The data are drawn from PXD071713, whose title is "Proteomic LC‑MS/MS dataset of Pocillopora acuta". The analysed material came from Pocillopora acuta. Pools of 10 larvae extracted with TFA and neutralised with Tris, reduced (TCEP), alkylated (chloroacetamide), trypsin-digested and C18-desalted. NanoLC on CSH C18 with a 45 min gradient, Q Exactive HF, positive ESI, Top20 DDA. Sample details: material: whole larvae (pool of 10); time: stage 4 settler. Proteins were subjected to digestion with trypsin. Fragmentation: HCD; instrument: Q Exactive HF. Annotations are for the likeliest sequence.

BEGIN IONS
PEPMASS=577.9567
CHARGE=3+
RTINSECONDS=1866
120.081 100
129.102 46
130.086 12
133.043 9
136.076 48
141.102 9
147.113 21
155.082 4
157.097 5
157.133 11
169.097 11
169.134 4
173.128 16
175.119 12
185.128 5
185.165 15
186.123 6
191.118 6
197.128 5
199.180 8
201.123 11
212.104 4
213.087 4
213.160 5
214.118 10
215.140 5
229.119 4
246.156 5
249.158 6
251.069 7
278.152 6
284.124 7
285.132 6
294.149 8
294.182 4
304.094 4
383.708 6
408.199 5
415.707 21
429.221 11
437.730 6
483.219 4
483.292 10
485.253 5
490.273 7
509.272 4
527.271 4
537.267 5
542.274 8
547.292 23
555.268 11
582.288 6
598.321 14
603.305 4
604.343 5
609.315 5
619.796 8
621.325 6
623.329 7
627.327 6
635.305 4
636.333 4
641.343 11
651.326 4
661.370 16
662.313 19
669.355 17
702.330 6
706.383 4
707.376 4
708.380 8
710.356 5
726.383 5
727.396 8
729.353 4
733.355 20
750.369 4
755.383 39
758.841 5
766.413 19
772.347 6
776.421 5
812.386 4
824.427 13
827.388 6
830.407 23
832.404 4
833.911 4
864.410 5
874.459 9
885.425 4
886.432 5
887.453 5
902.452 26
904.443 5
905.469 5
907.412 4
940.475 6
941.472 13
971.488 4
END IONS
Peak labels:
ion	m/z
Imm-F	120.081
y1-H2O	129.102
y1-NH3	130.086
y1	147.113
a2	173.128
b2	201.123
int. PAD	284.124
y2	294.149
y8-CH4SO²⁺	383.708
int. HGVN	408.199
y8²⁺	415.707
y5-CH4SO	483.292
b4	485.253
y4	490.273
int. PADGPV	537.267
b5	542.274
y5	547.292
y6-CH4SO	598.321
b6-H2O	623.329
b6	641.343
y6	662.313
y7-CH4SO	669.355
y7	733.355
b7	755.383
y8-CH4SO	766.413
y8	830.407
a8	874.459
b8-NH3	885.425
b8-NH3 iso1	886.432
b8	902.452
Peptide: SIFHGVNFPADGPVM[Oxidation]K
Certainty: 0.99
Modified residues: oxidation on M15; Mass error: +1.9 ppm; Intensity explained: 52%; Order not fixed by the main ion series: S1-I2, F3-H4, P13-V14